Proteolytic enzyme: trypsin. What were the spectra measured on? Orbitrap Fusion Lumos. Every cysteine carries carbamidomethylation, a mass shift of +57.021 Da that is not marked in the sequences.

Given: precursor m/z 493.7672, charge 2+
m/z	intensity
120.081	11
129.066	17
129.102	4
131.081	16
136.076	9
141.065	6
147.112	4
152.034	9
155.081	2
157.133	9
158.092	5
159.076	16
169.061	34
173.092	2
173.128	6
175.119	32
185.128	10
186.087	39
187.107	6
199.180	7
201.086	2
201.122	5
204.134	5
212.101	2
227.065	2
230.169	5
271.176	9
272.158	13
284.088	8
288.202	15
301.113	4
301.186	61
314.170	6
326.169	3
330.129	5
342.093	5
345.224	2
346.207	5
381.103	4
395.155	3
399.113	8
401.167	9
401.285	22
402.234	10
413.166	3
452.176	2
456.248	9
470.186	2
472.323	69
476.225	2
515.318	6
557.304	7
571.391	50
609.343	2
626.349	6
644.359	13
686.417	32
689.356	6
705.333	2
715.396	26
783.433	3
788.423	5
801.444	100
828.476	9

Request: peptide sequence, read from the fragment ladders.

In neutral form, the 2+ precursor at m/z 493.7672 has a mass of 985.520 Da.

Reading from the C-terminal end, the y series starts at water plus a proton (19.018):
y1 175.119: +156.101 = R
y2 288.202: +113.083 = L/I
y3 401.285: +113.083 = L/I
y4 472.323: +71.038 = A
y5 571.391: +99.068 = V
y6 686.417: +115.026 = D
y7 801.444: +115.027 = D
MH+ exceeds the last y ion by 185.08, corresponding to a gap (could be A + N, or G + Q, in either order)

In the b series, reading runs from the N-terminus and begins at a proton (1.007):
b2 186.087: +185.080 = a gap (could be A + N, or G + Q, in either order)
b3 301.113: +115.026 = D

Putting the steps together: <gap 185.080>DDVALLR. This is not a full sequence. Leu and Ile weigh the same, so both are written L.

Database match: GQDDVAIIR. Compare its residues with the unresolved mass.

The gap of 185.080 is GQ, calculated 185.080.
Total: 985.519 Da calculated, 985.520 Da from the precursor.

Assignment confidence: 99%
Peaks accounted for:
ion	m/z
int(AI-CO)	157.13
a_2	158.09
b_2-NH3	169.06
y_1	175.12
int(AI)	185.13
b_2	186.09
y_2-NH3	271.18
b_3-NH3	284.09
y_2	288.20
b_3	301.11
int(DDV)	330.13
b_4-NH3	399.11
int(DDVA)	401.17
y_3	401.29
y_8-H2O²⁺	456.25
y_4	472.32
y_5	571.39
y_6	686.42
y_7-H2O	783.43
y_7	801.44